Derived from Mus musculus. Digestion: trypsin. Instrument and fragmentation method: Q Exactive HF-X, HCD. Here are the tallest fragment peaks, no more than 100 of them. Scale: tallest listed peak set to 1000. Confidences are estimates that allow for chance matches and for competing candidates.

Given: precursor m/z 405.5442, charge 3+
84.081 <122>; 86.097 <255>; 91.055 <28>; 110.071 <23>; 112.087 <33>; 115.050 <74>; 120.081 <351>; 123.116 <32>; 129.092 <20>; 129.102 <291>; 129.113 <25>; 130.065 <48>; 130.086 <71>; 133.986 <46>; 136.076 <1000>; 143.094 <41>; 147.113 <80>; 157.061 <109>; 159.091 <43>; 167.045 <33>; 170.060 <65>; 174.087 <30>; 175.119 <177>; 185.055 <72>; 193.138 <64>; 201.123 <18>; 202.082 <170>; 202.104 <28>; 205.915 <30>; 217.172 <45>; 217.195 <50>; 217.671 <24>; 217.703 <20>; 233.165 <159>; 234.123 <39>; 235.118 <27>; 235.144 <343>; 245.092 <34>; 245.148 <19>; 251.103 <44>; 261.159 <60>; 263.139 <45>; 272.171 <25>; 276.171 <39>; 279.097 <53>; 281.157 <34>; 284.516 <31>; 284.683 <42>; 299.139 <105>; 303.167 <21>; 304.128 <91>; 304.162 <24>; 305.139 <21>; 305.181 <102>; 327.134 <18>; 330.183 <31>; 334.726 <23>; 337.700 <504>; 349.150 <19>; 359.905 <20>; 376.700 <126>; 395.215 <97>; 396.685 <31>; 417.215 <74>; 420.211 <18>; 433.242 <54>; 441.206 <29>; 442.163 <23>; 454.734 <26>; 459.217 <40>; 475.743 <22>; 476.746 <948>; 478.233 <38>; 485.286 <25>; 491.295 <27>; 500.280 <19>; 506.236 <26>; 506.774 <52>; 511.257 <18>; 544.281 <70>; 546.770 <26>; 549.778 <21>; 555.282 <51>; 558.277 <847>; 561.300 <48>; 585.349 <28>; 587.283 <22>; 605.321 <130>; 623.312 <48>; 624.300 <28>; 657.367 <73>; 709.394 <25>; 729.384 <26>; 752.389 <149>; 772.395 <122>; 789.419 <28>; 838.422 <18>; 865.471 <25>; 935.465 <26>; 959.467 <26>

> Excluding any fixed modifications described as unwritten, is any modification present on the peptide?
Negative.

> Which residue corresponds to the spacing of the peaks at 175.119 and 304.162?
They sit 129.043 apart, and that matches glutamate (E) (residue mass 129.043).

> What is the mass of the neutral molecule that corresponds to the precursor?
In daltons, 1213.611, from (m/z − 1.00728) × 3.

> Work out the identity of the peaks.
y1 +R 175.119, y2 +E 304.162, y4++ +TR 281.157, y5++ +L 337.700, y6 +D 789.419, y6++ 395.215, y7++ +Y 476.746, y8++ +Y 558.277, b2 +VY 263.139, y4-NH3 544.281, y5-NH3 657.367, y6-NH3 772.395, y7-NH3 935.465, a2 235.144, internal YD-CO 251.103, internal YD 279.097, internal YY-CO 299.139, internal YY 327.134, internal YYD 442.163, internal LTRE 500.280, imm L/I 86.097, imm R-NH3 112.087, imm R 129.113, imm Y 136.076

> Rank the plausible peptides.
1. VYYDLTRER: almost certain

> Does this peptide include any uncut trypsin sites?
1, after R7.

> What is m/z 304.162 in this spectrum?
Peak at m/z 304.162, assigned y2: the last 2 residues (ER), charge 1+.

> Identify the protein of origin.
2-oxoglutarate dehydrogenase complex component E1 (Ogdh, Q60597), residues 908 to 916.